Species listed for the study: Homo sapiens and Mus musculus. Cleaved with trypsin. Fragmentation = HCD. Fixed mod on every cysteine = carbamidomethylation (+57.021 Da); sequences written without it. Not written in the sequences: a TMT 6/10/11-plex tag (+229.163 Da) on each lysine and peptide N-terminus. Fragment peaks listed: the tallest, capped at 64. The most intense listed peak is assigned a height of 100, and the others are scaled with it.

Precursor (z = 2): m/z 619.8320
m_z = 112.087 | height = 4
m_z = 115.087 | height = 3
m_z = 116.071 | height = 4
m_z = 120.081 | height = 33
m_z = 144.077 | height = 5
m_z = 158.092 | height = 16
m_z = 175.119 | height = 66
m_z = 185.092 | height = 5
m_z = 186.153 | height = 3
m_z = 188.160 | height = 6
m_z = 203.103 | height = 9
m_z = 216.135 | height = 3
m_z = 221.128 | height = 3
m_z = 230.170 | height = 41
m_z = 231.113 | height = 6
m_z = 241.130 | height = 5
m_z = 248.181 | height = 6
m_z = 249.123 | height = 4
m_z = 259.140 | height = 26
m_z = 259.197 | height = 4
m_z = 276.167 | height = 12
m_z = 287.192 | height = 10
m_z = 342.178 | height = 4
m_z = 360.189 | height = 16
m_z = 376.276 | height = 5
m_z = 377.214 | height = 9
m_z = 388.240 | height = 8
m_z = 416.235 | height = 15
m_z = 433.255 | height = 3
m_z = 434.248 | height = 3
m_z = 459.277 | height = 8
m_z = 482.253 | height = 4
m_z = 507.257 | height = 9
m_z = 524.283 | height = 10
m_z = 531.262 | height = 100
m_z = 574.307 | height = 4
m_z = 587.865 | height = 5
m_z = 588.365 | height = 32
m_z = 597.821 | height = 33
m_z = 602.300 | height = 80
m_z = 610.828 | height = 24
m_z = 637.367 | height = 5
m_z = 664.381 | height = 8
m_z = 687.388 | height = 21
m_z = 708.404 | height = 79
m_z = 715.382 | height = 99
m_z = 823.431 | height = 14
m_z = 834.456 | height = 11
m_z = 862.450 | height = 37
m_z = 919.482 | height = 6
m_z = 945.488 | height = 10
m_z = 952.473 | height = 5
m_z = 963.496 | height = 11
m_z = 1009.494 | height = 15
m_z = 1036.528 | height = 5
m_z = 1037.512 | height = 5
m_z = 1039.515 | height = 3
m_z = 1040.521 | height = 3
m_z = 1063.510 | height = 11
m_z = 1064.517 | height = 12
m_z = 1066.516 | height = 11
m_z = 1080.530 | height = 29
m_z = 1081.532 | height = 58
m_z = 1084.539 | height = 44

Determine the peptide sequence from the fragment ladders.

With m/z 619.8320 and charge 2+, the precursor has a neutral mass of 1237.649 Da.

The y-ion series, read from the C-terminus, with a start of 19.018 (water plus a proton):
y1 175.119: +156.101 = R
y2 276.167: +101.048 = T
y3 377.214: +101.047 = T
y4 524.283: +147.069 = F
y5 637.367: +113.084 = L/I
y6 708.404: +71.037 = A
y7 823.431: +115.027 = D
y8 952.473: +129.042 = E
Last y ion to MH+: 286.18 = G with the terminal +229.16

From a start of one proton (1.007), the b ions read from the N-terminal end:
b1 287.192: +286.185 = G with the terminal +229.16
b2 416.235: +129.043 = E
b3 531.262: +115.027 = D
b4 602.300: +71.038 = A
b5 715.382: +113.082 = L/I
b6 862.450: +147.068 = F
b7 963.496: +101.046 = T
MH+ minus water minus the last b ion: 257.15 = a gap that could be R + T

Peptide matched to the spectrum: GEDALFTTR, computed mass 1237.651 Da. These steps cannot tell L from I.

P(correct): 99%
Assigned peaks: {"imm. R-NH3": 112.087, "imm. F": 120.081, "y1-NH3": 158.092, "y1": 175.119, "int(TT-H2O)": 185.092, "int(TT)": 203.103, "int(FT-CO)": 221.128, "whole tag": 230.170, "int(FT-H2O)": 231.113, "int(FT)": 249.123, "y2-NH3": 259.140, "a1": 259.197, "y2": 276.167, "b1": 287.192, "y3-NH3": 360.189, "y3": 377.214, "a2": 388.240, "b2": 416.235, "y4-NH3": 507.257, "y4": 524.283, "b3": 531.262, "a4": 574.307, "b4": 602.300, "precursor-H2O^2+": 610.828, "y5": 637.367, "a5": 687.388, "y6": 708.404, "b5": 715.382, "y7": 823.431, "a6": 834.456, "b6": 862.450, "b7-H2O": 945.488, "y8": 952.473, "b7": 963.496}